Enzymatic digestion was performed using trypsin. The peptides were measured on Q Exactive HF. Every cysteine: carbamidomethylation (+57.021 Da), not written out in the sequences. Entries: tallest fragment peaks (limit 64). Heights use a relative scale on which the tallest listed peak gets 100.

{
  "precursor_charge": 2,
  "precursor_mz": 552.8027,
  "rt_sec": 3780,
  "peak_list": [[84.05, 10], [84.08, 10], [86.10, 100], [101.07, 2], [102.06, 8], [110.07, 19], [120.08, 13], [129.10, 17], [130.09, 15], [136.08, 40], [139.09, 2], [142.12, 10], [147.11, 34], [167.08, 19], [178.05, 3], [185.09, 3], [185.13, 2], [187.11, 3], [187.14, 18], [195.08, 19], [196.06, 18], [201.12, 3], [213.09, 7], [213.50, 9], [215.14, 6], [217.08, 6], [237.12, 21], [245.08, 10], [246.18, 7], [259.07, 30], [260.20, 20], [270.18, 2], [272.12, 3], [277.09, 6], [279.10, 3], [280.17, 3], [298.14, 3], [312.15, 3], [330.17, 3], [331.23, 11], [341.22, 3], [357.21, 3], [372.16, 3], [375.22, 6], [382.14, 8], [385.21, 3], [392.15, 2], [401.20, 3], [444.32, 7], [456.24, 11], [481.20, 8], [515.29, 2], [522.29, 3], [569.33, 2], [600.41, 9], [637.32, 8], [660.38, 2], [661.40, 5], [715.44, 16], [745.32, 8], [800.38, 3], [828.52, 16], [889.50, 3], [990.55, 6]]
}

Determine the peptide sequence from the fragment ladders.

Precursor record: m/z 552.8027 | charge 2+ | neutral mass 1103.591 Da.

y ladder (C-terminus first), start = water + proton (19.018):
y1 147.11: +128.09 = K
y2 260.20: +113.09 = L/I
y3 331.23: +71.03 = A
y4 444.32: +113.09 = L/I
y ion 600.41: +156.09 = a gap (could be R, or G + V, in either order)
y ion 715.44: +115.03 = D
y ion 828.52: +113.08 = L/I
Interval from the last y ion to the full peptide (MH+): 276.08 = a gap (could be E + M(+15.99), in either order)

What the steps support is [gap 276.08]LD[gap 156.09]LALK; they leave the rest open. Leu and Ile weigh the same, so both are written L.

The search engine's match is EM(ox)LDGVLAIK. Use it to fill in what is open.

276.08: EM(ox), 276.078 by calculation
156.09: GV, 156.090 by calculation
The whole peptide comes to 1103.590 Da, against 1103.591 measured.

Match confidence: 99%
Annotation: 147.11: y1, 260.20: y2, 331.23: y3, 444.32: y4, 600.41: y6, 715.44: y7, 828.52: y8, 277.09: b2, 129.10: y1-H2O, 130.09: y1-NH3, 213.09: b2-CH4SO, 259.07: b2-H2O, 372.16: b3-H2O, 102.06: a1, 185.13: int LA, 270.18: int GVL, 272.12: int DGV, 341.22: int GVLA, 385.21: int LDGV, 84.05: imm(E-H2O), 84.08: imm(K-NH3), 86.10: imm(L/I)
Probable second peptide in the scan: TYVHEDIYDEFVK, 3+, precursor 553.26. Ions: 246.18: y2, 522.29: y4, 637.32: y5, 745.32: b6, 800.38: y6